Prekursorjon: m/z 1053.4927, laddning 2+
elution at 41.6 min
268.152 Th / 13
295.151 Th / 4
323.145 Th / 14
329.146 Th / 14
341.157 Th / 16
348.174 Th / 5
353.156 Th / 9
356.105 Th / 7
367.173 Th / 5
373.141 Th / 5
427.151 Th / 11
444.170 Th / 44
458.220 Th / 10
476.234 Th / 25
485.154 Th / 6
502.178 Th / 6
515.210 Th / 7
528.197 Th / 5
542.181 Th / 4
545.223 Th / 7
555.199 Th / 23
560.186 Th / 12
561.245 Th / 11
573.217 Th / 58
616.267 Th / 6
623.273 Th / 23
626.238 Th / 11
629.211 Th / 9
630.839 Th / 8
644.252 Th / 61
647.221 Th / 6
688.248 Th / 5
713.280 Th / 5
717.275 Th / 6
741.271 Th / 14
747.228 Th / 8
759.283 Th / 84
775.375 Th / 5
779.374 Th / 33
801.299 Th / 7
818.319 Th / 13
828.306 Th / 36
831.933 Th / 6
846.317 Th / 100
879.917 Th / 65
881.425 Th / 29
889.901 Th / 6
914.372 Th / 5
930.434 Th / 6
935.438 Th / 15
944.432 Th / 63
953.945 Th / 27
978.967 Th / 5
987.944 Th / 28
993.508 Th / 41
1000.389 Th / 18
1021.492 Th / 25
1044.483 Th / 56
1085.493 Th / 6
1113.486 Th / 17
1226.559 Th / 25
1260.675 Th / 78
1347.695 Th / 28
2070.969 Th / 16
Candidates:
1. AQEDEADSPGLLTRM(ox)QESL 99%
Chemical formula: C85H140N24O36S; Theoretical neutral mass: 2104.9583 Da
Annotation: b3 (329.146), y3 (348.174), internal QED (373.141), b4-NH3 (427.151), b4 (444.170), y4-H2O (458.220), y4 (476.234), internal QEDE (502.178), a5 (545.223), b5-H2O (555.199), internal RM(ox)QE (561.245), b5 (573.217), a6 (616.267), y5 (623.273), b6-H2O (626.238), y11++ (630.839), b6 (644.252), b7-H2O (741.271), b7 (759.283), y6 (779.374), a8 (818.319), b8-H2O (828.306), b8 (846.317), b16++ (879.917), b17-H2O++ (935.438), b17++ (944.432), y17++ (953.945), b18++ (987.944), y8 (993.508), b10 (1000.389), precursor-CH4SO++ (1021.492), precursor-H2O++ (1044.483), a11 (1085.493), b11 (1113.486), b12 (1226.559), y11 (1260.675), y12 (1347.695)

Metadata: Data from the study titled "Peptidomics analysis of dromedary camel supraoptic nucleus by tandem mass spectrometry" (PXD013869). The analysed material came from Camelus dromedarius. The peptides under study were measured in the absence of a protease digestion step. The instrument used was impact HD.